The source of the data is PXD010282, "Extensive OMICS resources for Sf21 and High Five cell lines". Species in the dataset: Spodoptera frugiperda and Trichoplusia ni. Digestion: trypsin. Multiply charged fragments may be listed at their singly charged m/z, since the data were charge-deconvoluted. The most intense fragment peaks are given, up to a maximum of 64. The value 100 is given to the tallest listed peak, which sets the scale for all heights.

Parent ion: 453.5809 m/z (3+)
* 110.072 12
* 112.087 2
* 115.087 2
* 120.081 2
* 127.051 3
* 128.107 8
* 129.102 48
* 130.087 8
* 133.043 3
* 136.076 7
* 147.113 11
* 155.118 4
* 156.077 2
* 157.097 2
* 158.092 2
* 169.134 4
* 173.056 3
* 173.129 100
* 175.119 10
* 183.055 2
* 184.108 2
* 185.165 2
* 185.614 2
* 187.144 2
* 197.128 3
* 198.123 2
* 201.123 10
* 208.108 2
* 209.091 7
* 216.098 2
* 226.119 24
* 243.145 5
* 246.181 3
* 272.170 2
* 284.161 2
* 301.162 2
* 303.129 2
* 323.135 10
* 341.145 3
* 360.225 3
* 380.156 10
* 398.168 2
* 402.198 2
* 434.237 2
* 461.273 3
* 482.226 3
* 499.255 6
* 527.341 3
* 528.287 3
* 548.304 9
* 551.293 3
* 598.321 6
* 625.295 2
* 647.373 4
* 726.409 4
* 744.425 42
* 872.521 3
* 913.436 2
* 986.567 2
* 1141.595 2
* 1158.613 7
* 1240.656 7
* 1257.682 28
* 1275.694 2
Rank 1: TVGDNKPVSTNVK
Estimated probability: 99%
Error: +0.5 ppm
Bond coverage: 11 of 12
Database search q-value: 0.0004
Neutral mass: 1357.721 Da
Cleavage: one end was not made by the enzyme
Fragment matches: 129.102 [y1-H2O], 130.087 [y1-NH3], 147.113 [y1], 157.097 [int(VG)], 169.134 [int(PV-CO)], 173.056 [int(GD)], 173.129 [a2], 197.128 [int(PV)], 201.123 [b2], 216.098 [int(TN)], 243.145 [int(NK)], 246.181 [y2], 284.161 [int(PVS)], 303.129 [int(STN)], 360.225 [y3], 402.198 [int(VSTN)], 461.273 [y4], 499.255 [int(PVSTN)], 548.304 [y5], 598.321 [int(PVSTNV)], 647.373 [y6], 726.409 [y7-H2O], 744.425 [y7], 872.521 [y8], 986.567 [y9], 1141.595 [y11-NH3], 1158.613 [y11], 1240.656 [y12-NH3], 1257.682 [y12]